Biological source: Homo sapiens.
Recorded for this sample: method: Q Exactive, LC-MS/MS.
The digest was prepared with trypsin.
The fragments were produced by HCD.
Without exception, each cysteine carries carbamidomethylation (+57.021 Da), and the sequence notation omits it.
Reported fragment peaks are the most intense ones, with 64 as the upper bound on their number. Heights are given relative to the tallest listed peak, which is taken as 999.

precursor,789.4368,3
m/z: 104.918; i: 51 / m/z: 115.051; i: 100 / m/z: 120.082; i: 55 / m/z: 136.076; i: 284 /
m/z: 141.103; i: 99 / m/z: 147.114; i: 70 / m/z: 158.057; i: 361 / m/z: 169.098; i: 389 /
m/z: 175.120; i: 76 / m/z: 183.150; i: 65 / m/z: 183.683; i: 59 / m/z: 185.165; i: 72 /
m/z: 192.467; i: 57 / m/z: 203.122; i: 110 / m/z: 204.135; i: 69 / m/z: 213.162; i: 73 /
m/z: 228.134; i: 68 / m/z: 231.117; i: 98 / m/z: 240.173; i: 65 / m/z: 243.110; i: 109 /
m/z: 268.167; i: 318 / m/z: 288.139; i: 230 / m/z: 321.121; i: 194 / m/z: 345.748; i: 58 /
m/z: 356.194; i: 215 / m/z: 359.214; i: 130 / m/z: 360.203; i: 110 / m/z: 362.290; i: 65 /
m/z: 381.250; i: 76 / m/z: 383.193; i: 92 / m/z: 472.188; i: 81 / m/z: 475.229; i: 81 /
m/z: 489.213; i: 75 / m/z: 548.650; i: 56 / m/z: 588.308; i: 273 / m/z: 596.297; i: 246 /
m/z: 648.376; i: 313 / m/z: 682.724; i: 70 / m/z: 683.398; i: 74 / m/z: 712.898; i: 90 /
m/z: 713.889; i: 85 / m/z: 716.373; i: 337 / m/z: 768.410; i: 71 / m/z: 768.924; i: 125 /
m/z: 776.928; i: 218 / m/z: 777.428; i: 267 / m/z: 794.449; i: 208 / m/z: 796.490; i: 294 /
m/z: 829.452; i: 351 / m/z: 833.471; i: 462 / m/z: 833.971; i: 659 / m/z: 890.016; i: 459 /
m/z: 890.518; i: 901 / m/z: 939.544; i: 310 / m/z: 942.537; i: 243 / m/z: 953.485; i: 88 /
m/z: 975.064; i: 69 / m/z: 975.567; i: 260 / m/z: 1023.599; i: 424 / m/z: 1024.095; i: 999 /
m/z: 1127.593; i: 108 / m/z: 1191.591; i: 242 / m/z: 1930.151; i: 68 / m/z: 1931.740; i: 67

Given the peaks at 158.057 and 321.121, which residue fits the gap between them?
Observed difference: 163.064. Matching residue: tyrosine (Y). Residue mass: 163.063.

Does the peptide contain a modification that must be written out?
Yes. Present: carbamylation on the N-terminus.

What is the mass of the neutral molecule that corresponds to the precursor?
First m/z − 1.00728, then × 3: 2365.289 Da.

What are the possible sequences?
1. (carb)-NYPAVIIQEPLVLTEPTRNR: 0.99

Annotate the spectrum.
* 175.12 = y1
* 648.38 = y11^2
* 712.90 = y12^2
* 776.93 = y13^2
* 833.47 = y14^2
* 890.02 = y15^2
* 939.54 = y16^2
* 975.06 = y17^2
* 1023.60 = y18^2
* 158.06 = b1
* 321.12 = b2
* 489.21 = b4
* 768.41 = y13-NH3^2
* 472.19 = b4-NH3
* 268.17 = internal PAV
* 381.25 = internal PAVI
* 136.08 = imm(Y)
* 777.43 = y13^2 13C
* 833.97 = y14^2 13C
* 890.52 = y15^2 13C
* 1024.10 = y18^2 13C